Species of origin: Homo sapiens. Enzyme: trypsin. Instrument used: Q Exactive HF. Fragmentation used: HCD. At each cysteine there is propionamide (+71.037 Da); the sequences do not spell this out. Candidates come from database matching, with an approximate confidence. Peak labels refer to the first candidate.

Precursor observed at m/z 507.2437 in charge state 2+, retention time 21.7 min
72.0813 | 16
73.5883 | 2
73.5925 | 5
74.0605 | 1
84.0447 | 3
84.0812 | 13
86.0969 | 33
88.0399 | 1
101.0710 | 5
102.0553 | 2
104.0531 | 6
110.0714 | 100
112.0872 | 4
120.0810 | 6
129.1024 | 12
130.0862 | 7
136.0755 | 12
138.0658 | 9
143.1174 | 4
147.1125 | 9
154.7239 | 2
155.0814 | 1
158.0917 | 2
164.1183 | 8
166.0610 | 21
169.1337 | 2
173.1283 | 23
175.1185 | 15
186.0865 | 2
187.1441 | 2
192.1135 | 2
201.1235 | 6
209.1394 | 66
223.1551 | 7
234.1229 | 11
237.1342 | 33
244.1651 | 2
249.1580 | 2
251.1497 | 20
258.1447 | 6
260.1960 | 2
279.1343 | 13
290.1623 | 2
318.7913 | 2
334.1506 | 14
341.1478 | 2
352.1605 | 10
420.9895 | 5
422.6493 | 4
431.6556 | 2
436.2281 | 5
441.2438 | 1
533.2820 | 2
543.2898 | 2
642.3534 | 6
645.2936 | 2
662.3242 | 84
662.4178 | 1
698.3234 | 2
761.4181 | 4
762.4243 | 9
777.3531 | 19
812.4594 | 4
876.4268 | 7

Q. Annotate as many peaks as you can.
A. imm(V) 72.0813; imm(E-H2O) 84.0447; imm(D) 88.0399; imm(E) 102.0553; imm(H) 110.0714; imm(R-NH3) 112.0872; imm(F) 120.0810; y1-NH3 158.0917; y1 175.1185; a2 209.1394; b2 237.1342; b3-H2O 334.1506; int. PEN 341.1478; b3 352.1605; y3 436.2281; y5-NH3 645.2936; y5 662.3242; y6 777.3531; y7 876.4268

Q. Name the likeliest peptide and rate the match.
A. HVDPENFR, 0.98

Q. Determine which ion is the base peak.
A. m/z 110.0714 is imm(H): the immonium ion of histidine.

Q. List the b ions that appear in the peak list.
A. b2 and b3.